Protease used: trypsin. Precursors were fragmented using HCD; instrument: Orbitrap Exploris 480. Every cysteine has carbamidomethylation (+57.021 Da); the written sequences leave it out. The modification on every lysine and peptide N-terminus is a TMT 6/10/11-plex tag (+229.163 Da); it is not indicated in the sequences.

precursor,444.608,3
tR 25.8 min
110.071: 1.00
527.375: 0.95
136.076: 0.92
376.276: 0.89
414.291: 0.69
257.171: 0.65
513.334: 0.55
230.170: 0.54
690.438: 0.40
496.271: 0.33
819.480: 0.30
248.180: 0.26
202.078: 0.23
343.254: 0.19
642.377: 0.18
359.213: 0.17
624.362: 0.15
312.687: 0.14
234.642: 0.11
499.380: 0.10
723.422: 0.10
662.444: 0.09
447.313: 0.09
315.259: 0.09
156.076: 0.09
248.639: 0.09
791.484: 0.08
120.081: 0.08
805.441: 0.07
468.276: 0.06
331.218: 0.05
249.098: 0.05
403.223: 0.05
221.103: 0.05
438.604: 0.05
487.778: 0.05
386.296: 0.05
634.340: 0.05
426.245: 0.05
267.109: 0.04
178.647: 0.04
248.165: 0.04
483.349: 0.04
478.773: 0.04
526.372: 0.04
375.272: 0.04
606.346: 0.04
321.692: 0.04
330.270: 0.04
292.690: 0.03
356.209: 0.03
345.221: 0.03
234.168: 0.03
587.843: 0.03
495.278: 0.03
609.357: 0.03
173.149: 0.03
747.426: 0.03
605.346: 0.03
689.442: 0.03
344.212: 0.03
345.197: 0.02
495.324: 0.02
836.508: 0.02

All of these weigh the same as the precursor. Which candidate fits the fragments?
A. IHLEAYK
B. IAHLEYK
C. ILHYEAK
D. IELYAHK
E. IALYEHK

The answer is E.

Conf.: 99%
Assignments: 110.071 (immonium H), 136.076 (immonium Y), 230.170 (tag ion), 249.098 (internal EH-H2O), 257.171 (y2++), 267.109 (internal EH), 312.687 (y3-H2O++), 315.259 (a1), 321.692 (y3++), 343.254 (b1), 376.276 (y1), 386.296 (a2), 403.223 (y4++), 414.291 (b2), 438.604 (parent-H2O+++), 478.773 (b6++), 495.324 (y2-H2O), 499.380 (a3), 513.334 (y2), 527.375 (b3), 624.362 (y3-H2O), 642.377 (y3), 662.444 (a4), 690.438 (b4), 791.484 (a5), 805.441 (y4), 819.480 (b5)